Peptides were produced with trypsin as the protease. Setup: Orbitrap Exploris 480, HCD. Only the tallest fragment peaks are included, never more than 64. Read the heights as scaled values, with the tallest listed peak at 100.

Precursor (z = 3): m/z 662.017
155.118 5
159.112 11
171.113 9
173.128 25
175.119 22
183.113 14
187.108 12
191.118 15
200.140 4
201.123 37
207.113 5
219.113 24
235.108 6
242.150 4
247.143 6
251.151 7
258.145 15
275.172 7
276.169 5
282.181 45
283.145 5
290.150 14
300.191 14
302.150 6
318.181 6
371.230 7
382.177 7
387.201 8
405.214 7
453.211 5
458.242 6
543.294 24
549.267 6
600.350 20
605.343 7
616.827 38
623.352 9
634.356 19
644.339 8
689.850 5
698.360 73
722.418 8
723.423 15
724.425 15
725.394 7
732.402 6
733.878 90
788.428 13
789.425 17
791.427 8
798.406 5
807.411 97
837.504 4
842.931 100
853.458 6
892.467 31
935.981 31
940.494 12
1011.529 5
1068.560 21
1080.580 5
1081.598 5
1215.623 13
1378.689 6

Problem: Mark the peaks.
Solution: y1 (175.119), y2 (276.169), y6 (600.350), y11++ (543.294), y12++ (616.827), y13++ (698.360), y14++ (733.878), y15++ (807.411), y16++ (842.931), y17++ (892.467), y18++ (935.981), b2 (201.123), b3 (300.191), b4 (371.230), y4-NH3 (387.201), y8-NH3 (853.458), y9-NH3 (940.494), y10-NH3 (1011.529), y11-NH3 (1068.560), y12-NH3 (1215.623), y13-NH3 (1378.689), y13-NH3++ (689.850), y15-H2O++ (798.406), b2-H2O (183.113), b3-H2O (282.181), a2 (173.128), int(SV-CO) (159.112), int(VA) (171.113), int(SV) (187.108), int(AF-CO) (191.118), int(AY-CO) (207.113), int(AF) (219.113), int(AY) (235.108), int(SVA) (258.145), int(AFA) (290.150), int(VAF) (318.181), int(FAY) (382.177), int(SVAF) (405.214), int(AFAY) (453.211)

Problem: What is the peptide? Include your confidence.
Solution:
#1 LSVAFAYFGASNRPVAGTR | near certain

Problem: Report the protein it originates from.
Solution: Deoxygenase (Rmet_3627, Q1LH77), residues 249 to 267.

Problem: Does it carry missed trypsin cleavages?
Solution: Missed cleavages: none.

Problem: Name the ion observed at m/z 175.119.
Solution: The peak at m/z 175.119 belongs to y1, i.e. the last residue (R), charge 1+.